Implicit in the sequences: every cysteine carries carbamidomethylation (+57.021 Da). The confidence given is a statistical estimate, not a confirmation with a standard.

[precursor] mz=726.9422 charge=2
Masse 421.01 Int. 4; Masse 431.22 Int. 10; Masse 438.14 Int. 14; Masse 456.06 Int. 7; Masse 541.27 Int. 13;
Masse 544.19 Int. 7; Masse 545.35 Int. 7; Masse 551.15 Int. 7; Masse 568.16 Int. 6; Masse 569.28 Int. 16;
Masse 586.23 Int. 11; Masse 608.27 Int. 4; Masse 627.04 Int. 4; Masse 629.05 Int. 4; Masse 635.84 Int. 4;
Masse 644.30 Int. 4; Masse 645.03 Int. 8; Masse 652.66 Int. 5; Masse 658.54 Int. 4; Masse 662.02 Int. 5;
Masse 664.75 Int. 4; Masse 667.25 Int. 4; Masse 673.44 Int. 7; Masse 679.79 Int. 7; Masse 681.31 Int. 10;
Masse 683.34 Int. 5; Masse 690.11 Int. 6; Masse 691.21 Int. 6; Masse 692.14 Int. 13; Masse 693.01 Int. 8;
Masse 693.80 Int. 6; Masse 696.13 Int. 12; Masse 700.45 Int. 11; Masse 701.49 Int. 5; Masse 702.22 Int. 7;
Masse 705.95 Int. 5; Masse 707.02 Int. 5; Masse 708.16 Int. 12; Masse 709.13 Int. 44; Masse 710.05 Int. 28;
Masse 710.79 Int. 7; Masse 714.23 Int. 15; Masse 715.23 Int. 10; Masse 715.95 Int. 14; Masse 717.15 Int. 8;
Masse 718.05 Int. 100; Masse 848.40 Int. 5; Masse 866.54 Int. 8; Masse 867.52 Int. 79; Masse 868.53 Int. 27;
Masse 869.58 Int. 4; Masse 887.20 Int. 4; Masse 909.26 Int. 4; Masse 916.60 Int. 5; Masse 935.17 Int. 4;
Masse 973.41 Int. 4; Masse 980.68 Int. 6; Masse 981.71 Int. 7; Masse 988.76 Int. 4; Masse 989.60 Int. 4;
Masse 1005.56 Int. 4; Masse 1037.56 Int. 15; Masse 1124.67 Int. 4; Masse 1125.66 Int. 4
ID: QSLSGIPLLILGNK
Confidence: secure, 99%
Alternatives: none
Modifications: none
Molecular formula: C66H117N17O19
Precursor error: -0.9 ppm
Backbone bonds with an ion: 6 of 13
Observed mass: 1451.870 Da
Assigned peaks: y4 431.22, y5 544.19, y8 867.52, y10 1037.56, y11 1124.67, b6 586.23, b7 683.34, b5-NH3 456.06, b6-H2O 568.16, b6-NH3 569.28, b10-NH3 1005.56, precursor-H2O^2 718.05, y8 iso1 868.53

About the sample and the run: The proteins were cleaved with trypsin. Frag. method: CID. Fragments were measured at unit resolution, so match them within 0.5 m/z.